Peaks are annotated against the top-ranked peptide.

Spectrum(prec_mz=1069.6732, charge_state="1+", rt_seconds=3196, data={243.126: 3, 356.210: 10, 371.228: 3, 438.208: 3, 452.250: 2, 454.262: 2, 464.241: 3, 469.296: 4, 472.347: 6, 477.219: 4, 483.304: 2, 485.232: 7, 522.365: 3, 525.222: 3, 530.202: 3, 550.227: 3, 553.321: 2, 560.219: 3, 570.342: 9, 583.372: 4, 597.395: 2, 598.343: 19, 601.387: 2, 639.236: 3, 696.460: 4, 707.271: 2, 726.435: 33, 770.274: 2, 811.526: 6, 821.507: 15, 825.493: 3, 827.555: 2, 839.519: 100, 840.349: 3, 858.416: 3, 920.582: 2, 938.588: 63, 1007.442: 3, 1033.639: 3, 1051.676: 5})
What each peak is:
472.347 → y4
601.387 → y5
827.555 → y7
469.296 → b4
598.343 → b5
726.435 → b6
839.519 → b7
938.588 → b8
583.372 → y5-H2O
696.460 → y6-H2O
821.507 → b7-H2O
920.582 → b8-H2O
570.342 → a5
811.526 → a7
1051.676 → precursor-H2O
356.210 → internal-ELL
371.228 → internal-LEK
Plausible peptides:
* IELLEKIVL: 0.99
Molecular formula: C51H92N10O14
Calculated mass: 1068.6794 Da
Precursor mass error: -12.6 ppm
Share of listed intensity explained: 81%
Measured neutral mass: 1068.666 Da
Order taken from the database: I1-E2

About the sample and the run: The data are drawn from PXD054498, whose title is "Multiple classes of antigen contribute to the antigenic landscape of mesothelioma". This one is from Homo sapiens. Digestion enzyme: none used. MS instrument: Bruker Daltonics timsTOF series.